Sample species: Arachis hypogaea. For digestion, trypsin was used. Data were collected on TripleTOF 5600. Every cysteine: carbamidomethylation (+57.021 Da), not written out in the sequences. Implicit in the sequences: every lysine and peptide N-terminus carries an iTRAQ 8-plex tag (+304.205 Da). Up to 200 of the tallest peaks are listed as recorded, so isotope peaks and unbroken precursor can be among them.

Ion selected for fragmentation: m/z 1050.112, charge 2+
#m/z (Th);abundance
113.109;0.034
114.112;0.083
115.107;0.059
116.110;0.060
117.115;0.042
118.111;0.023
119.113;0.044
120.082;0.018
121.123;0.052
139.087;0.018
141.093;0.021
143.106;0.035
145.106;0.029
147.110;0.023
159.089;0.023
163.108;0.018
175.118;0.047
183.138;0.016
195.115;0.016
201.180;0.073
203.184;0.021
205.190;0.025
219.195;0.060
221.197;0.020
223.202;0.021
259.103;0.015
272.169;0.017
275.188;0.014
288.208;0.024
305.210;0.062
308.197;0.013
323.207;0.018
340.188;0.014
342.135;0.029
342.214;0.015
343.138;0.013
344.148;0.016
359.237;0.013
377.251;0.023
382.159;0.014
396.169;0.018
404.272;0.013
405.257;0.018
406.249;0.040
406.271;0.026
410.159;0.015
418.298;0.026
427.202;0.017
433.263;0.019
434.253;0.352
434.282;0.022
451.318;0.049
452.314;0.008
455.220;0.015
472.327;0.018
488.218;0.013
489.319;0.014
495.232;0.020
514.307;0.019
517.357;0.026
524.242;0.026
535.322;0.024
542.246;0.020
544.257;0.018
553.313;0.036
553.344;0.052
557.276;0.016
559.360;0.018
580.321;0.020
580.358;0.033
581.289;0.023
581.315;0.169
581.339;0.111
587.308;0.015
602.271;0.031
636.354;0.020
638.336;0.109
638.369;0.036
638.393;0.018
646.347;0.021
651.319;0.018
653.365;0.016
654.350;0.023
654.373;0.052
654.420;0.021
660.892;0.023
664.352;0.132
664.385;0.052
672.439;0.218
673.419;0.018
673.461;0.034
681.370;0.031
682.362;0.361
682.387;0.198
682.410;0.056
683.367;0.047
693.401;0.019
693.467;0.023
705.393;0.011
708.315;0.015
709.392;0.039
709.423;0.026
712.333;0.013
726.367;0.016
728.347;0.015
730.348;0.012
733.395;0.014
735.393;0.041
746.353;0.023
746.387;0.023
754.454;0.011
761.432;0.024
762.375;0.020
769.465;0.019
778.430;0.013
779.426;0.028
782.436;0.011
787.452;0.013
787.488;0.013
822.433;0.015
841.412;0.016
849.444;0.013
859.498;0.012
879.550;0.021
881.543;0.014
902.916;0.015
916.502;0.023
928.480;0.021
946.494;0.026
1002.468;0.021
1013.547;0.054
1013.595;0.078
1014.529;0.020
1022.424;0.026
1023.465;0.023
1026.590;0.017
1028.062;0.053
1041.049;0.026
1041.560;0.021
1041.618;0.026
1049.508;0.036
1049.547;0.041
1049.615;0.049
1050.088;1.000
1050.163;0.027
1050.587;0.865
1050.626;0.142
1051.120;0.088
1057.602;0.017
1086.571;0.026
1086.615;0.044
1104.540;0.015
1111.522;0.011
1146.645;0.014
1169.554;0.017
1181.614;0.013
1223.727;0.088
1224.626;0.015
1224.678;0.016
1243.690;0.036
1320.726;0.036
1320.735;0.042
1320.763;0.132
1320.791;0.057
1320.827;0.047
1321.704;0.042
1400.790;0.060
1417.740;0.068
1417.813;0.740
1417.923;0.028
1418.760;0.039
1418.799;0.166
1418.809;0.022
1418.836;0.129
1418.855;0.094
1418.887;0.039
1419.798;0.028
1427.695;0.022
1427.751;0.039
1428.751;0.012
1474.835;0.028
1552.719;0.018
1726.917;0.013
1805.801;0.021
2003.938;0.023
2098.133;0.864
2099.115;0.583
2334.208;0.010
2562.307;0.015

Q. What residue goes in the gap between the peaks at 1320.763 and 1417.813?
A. Observed 97.050, residue mass 97.053, matched to proline (P).

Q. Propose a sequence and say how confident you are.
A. EFTPPPIPEDLSIAIR
Confidence in the match: 0.99

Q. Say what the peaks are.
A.
m/z 113.11: reporter ion
m/z 114.11: reporter ion
m/z 115.11: reporter ion
m/z 116.11: reporter ion
m/z 117.12: reporter ion
m/z 118.11: reporter ion
m/z 119.11: reporter ion
m/z 121.12: reporter ion
m/z 175.12: y1
m/z 288.21: y2
m/z 305.21: tag ion
m/z 308.20: PPI internal
m/z 340.19: IPE internal
m/z 342.21: y3-NH3
m/z 359.24: y3
m/z 434.25: b1
m/z 472.33: y4
m/z 542.25: PEDLS internal
m/z 559.36: y5
m/z 581.32: b2
m/z 654.37: a3
m/z 654.42: y6-H2O
m/z 660.89: y12²⁺
m/z 664.35: b3-H2O
m/z 672.44: y6
m/z 682.36: b3
m/z 683.37: b3 M+1
m/z 709.39: y13²⁺
m/z 769.47: y7-H2O
m/z 779.43: b4
m/z 787.45: y7
m/z 916.50: y8
m/z 1013.55: y9
m/z 1050.09: prec²⁺
m/z 1050.59: prec²⁺ M+1
m/z 1086.62: b7
m/z 1320.76: y12
m/z 1400.79: y13-NH3
m/z 1417.81: y13
m/z 1427.75: b10
m/z 1428.75: b10 M+1